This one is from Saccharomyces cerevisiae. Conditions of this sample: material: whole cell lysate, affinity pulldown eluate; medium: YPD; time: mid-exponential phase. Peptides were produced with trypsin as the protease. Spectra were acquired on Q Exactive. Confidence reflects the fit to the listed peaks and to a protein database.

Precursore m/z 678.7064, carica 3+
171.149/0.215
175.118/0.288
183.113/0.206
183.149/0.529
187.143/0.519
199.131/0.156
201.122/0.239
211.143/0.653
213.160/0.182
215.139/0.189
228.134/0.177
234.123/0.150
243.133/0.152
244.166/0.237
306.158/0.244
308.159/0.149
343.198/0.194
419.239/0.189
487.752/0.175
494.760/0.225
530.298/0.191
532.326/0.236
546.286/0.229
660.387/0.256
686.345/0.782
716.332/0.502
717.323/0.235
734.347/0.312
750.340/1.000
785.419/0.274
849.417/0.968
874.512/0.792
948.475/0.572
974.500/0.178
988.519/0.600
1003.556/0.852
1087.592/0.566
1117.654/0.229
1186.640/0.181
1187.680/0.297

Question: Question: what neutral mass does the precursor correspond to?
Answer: The expression (m/z − 1.00728) × 3 evaluates to 2033.097 Da.

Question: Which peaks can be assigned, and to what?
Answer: {"1003.556": "y(8)", "874.512": "y(7)", "716.332": "b(7)-H2O", "734.347": "b(7)", "1187.680": "y(10)", "175.118": "y(1)", "660.387": "y(5)", "306.158": "y(2)", "532.326": "y(4)", "717.323": "b(7)-NH3", "343.198": "internal TLQ", "419.239": "y(3)", "228.134": "b(2)"}

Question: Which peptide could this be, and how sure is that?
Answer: QVQGSYAIALETLQLLMR
Conf.: 99%

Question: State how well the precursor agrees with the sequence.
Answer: Computed m/z 678.7066, giving -0.3 ppm error.

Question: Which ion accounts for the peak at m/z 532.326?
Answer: mz=532.326; ion=y(4); description=the last 4 residues (LLMR), charge 1+

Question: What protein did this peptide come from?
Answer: Translation initiation factor eIF2B subunit beta (GCD7, P32502), residues 33 to 50.

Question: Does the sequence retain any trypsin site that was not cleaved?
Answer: It has none.